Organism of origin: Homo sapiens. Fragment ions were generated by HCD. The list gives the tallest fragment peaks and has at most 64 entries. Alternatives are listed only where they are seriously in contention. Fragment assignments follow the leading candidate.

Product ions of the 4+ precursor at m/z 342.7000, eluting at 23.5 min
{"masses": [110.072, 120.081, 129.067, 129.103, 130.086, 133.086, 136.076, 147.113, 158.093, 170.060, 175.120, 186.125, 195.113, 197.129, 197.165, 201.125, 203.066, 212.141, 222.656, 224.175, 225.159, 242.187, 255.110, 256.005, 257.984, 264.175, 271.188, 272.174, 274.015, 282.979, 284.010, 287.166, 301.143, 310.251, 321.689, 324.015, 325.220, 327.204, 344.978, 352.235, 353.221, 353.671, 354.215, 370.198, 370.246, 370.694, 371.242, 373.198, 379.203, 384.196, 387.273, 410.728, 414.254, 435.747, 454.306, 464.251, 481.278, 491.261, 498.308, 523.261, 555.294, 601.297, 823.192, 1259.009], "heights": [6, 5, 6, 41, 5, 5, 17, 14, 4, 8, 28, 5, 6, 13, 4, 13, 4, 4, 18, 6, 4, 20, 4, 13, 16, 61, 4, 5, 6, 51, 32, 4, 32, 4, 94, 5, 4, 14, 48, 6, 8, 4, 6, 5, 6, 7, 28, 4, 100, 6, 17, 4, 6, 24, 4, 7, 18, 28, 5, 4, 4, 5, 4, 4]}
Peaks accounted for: y1 (175.120); y3 (371.242); y3(2+) (186.125); y4(2+) (264.175); y5(2+) (321.689); y6(2+) (379.203); y7(2+) (435.747); b2 (242.187); b3 (370.246); b4 (498.308); y1-NH3 (158.093); y3-NH3 (354.215); y6-H2O(2+) (370.198); y8-NH3(2+) (491.261); y9-NH3(2+) (555.294); b2-H2O (224.175); b2-NH3 (225.159); b3-H2O (352.235); b3-NH3 (353.221); b4-NH3 (481.278); internal PV (197.129)
Assignment: KLQQLDDRPVR [0.99]
Formula: C58H102N20O18
Monoisotopic mass: 1366.7681 Da
Precursor error: +2.0 ppm
Share of listed intensity explained: 50%
Protein: Centrosomal protein of 72 kDa (CEP72, Q9P209)
Location: 130-140
Organism: Homo sapiens
Residues the ladder does not order: K1-L2, P9-V10